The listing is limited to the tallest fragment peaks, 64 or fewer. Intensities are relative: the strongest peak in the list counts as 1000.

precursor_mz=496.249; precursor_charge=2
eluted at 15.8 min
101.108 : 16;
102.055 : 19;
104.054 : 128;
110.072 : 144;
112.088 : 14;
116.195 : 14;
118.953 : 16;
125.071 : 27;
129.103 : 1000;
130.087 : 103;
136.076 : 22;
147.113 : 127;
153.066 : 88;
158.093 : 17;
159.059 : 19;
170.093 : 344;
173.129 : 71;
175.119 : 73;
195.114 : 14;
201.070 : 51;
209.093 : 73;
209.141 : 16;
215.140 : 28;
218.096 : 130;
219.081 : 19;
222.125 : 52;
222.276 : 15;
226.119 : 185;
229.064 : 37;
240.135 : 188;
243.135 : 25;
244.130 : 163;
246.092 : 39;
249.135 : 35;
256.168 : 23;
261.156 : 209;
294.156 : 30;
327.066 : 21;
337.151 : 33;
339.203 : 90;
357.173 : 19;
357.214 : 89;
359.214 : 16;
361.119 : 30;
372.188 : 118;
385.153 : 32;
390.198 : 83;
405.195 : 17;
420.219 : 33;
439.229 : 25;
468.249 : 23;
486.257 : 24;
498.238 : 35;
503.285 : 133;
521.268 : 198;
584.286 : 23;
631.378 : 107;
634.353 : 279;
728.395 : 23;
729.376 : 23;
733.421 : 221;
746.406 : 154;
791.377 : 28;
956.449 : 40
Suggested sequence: NMDKIENK, 99%
Mods: none
Formula: C40H70N12O15S
Matched intensity: 51%
Protein match: SpoIIE family protein phosphatase (FUT82_11445, A0A0B7GXX5)
Residues: 482-489
Observed mass: 990.483 Da
Order taken from the database: none
Explained peaks: 129.103 [y1-H2O], 261.156 [y2], 244.130 [y2-NH3], 746.406 [y6], 503.285 [y4], 218.096 [a2], 104.054 [immonium M], 147.113 [y1], 372.188 [y3-H2O], 631.378 [y5], 130.087 [y1-NH3], 357.214 [int. DKI], 390.198 [y3], 246.092 [b2], 229.064 [b2-NH3], 361.119 [b3], 439.229 [y7²⁺], 486.257 [y4-NH3], 729.376 [y6-NH3], 584.286 [b5-H2O], 728.395 [y6-H2O], 357.173 [b6-H2O²⁺], 102.055 [immonium E], 101.108 [immonium K]

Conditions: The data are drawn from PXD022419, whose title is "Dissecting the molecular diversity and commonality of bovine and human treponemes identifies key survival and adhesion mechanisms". Experimental condition: material: cell pellet. The digest was prepared with trypsin. Instrument: Q Exactive.